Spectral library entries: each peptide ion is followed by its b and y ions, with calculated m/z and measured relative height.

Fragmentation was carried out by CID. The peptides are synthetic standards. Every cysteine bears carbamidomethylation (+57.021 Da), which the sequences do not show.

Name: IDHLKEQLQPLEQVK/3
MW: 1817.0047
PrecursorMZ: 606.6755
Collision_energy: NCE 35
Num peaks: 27
229.118 1 b2
240.134 1 b4++
357.213 15 y6++
366.177 7 b3
374.240 3 y3
421.243 1 y7++
432.732 2 b7++
479.261 9 b4
489.274 11 b8++
503.282 5 y4
553.304 38 b9++
616.366 4 y5
658.372 2 b11++
670.383 11 y11++
713.419 100 y6
722.893 3 b12++
726.925 16 y12++
736.399 1 b6
786.923 5 b13++
795.454 13 y13++
836.457 4 b14++
841.478 6 y7
852.968 4 y14++
864.457 3 b7
954.562 2 y8
977.541 5 b8
1105.600 5 b9

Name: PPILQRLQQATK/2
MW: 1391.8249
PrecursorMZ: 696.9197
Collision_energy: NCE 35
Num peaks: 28
248.160 5 y2
308.197 7 b3
319.198 7 y3
353.224 2 b6++
421.281 9 b4
422.754 2 y7++
447.256 8 y4
473.795 3 b8++
537.825 18 b9++
543.325 4 y9++
549.340 7 b5
573.343 37 b10++
575.315 6 y5
599.867 14 y10++
623.867 52 b11++
648.393 97 y11++
688.399 100 y6
705.441 5 b6
818.525 12 b7
844.500 10 y7
946.583 25 b8
972.559 15 y8
1074.642 17 b9
1085.643 15 y9
1145.679 18 b10
1198.727 8 y10
1246.727 7 b11
1295.779 7 y11

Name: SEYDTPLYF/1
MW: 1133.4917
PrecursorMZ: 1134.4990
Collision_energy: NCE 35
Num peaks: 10
329.150 3 y2
380.145 1 b3
539.286 60 y4
596.220 4 b5
640.334 6 y5
693.273 1 b6
755.361 2 y6
806.357 16 b7
918.424 5 y7
969.420 100 b8

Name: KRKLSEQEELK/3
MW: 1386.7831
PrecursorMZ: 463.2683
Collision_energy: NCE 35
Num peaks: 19
147.113 4 y1
260.197 28 y2
285.203 1 b2
307.211 1 b5++
371.732 7 b6++
389.239 2 y3
413.298 2 b3
435.761 3 b7++
500.283 9 b8++
518.282 3 y4
526.382 2 b4
564.804 100 b9++
613.414 16 b5
621.346 25 b10++
630.351 12 y10++
646.341 4 y5
742.457 1 b6
775.383 1 y6
862.415 1 y7